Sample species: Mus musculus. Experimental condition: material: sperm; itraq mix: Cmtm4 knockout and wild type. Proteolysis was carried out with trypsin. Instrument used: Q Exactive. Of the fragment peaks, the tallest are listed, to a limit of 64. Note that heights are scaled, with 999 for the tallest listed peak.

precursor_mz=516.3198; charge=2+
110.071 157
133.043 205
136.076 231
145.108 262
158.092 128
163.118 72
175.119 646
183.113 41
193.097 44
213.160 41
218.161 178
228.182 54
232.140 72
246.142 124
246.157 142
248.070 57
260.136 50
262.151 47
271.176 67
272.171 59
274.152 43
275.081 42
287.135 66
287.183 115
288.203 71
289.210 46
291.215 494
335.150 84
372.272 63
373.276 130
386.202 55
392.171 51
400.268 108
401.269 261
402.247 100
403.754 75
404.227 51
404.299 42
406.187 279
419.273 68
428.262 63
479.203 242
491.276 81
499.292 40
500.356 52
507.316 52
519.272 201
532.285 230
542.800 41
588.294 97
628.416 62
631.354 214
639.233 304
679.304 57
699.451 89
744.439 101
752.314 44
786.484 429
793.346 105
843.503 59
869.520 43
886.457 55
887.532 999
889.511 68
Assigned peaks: 145.108 -> tag ion; 158.092 -> y1-NH3; 175.119 -> y1; 218.161 -> a1; 246.157 -> b1; 271.176 -> y2-NH3; 287.135 -> int(SAQ); 288.203 -> y2; 386.202 -> int(SAQV); 404.227 -> b3; 500.356 -> y4; 507.316 -> p-H2O++; 532.285 -> b4; 628.416 -> y5; 631.354 -> b5; 699.451 -> y6; 744.439 -> b6; 786.484 -> y7
Putative peptide: [iTRAQ4plex]-TSAQVLIR
Confidence: 99%
Alternatives: none in contention
Formula: C42[13C]3H82N13[15N]O13; Theoretical neutral mass: 1030.6257 Da; Cleavages seen: 7 of 7; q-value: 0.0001; Protein match: Aldose reductase-related protein 2 (Akr1b8, P45377); Location: 244-251; Organism: Mus musculus; Order not fixed by the main ion series: none